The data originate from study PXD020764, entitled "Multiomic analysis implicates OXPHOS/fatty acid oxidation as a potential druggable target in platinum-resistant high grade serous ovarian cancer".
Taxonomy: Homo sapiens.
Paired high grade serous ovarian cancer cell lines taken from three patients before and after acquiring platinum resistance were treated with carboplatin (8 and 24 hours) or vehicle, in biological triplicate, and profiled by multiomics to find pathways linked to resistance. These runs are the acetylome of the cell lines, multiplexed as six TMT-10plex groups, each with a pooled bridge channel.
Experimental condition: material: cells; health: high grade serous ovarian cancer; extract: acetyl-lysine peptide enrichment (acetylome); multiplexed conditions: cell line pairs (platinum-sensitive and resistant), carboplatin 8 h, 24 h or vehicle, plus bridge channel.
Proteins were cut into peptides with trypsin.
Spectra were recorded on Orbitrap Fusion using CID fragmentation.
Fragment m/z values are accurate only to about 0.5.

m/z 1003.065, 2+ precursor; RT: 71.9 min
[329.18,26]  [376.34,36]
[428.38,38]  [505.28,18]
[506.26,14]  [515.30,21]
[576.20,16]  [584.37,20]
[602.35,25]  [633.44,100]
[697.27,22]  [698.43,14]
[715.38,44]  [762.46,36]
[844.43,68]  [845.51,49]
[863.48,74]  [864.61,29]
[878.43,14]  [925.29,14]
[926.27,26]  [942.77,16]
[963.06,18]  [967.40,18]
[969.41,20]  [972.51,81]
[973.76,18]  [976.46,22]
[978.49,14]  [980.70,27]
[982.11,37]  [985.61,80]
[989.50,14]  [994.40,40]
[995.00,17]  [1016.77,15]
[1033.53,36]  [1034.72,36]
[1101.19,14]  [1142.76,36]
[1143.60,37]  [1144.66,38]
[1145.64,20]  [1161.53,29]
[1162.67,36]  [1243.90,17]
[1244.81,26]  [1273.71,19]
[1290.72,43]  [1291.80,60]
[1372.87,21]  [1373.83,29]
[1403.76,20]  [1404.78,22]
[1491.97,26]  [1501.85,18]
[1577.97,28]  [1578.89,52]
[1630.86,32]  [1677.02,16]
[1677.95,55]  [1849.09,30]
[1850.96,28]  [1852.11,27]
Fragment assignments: 329.18 (b1); 376.34 (y1); 428.38 (b2); 505.28 (y2); 515.30 (b3); 584.37 (b4-H2O); 602.35 (b4); 633.44 (y4); 715.38 (b5 or b11++); 762.46 (y5); 844.43 (b6); 863.48 (y6); 864.61 (y6 M+1); 972.51 (b7); 994.40 (precursor-H2O++); 1033.53 (y7); 1142.76 (b8); 1144.66 (y8-NH3); 1145.64 (y8-NH3 M+1); 1161.53 (y8); 1273.71 (y9-NH3); 1290.72 (y9); 1372.87 (b10); 1403.76 (y10); 1404.78 (y10 M+1); 1577.97 (y12); 1677.02 (y13)
Candidate: [TMT6plex]-VVSSIEQK[Acetyl]TEGAEK[TMT6plex]
ID confidence: 0.99
Runners-up: none close
PTMs: a TMT 6/10/11-plex tag on the N-terminus, acetylation on K8 and a TMT 6/10/11-plex tag on K14
Cleavages seen: 12 of 13
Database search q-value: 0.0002
From protein: 14-3-3 protein zeta/delta (YWHAZ, P63104)
Protein positions: 61-74
Taxon: Homo sapiens
Stretches of unproven order: G11-A12